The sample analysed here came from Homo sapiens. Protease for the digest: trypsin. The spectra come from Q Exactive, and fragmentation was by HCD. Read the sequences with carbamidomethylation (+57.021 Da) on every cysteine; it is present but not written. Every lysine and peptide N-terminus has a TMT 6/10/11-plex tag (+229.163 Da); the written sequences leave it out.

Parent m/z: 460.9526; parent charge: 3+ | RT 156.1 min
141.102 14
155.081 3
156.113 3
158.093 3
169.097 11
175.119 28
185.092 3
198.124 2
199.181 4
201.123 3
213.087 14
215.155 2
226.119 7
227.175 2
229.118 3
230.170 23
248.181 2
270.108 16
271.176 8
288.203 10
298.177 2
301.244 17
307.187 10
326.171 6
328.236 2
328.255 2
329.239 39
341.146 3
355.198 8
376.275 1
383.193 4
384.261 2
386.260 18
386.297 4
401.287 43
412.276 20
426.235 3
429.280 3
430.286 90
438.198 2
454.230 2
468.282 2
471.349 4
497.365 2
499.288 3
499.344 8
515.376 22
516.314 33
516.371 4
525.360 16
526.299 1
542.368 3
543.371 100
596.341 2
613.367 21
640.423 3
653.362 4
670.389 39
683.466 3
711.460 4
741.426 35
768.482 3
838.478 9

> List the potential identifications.
- VTLPAGPDILR [99%]

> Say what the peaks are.
m/z 141.10: internal PA-CO
m/z 155.08: internal GP
m/z 158.09: y1-NH3+
m/z 169.10: internal PA
m/z 175.12: y1+
m/z 185.09: internal PD-CO
m/z 199.18: internal IL-CO
m/z 201.12: internal DI-CO
m/z 213.09: internal PD
m/z 226.12: internal PAG
m/z 227.18: internal IL
m/z 229.12: internal DI
m/z 230.17: tag ion
m/z 270.11: internal GPD
m/z 271.18: y2-NH3+
m/z 288.20: y2+
m/z 301.24: a1+
m/z 307.19: y5++
m/z 326.17: internal PDI
m/z 329.24: b1+
m/z 341.15: internal AGPD
m/z 383.19: internal GPDI
m/z 384.26: y3-NH3+
m/z 401.29: y3+
m/z 412.28: b2-H2O+
m/z 430.29: b2+
m/z 438.20: internal PAGPD
m/z 499.29: y4-NH3+
m/z 515.38: a3+
m/z 516.31: y4+
m/z 525.36: b3-H2O+
m/z 543.37: b3+
m/z 596.34: y5-NH3+
m/z 613.37: y5+
m/z 640.42: b4+
m/z 653.36: y6-NH3+
m/z 670.39: y6+
m/z 683.47: a5+
m/z 711.46: b5+
m/z 741.43: y7+
m/z 768.48: b6+
m/z 838.48: y8+

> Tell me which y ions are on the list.
y1, y2, y3, y4, y5, y6, y7 and y8.

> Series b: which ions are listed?
b1, b2, b3, b4, b5 and b6.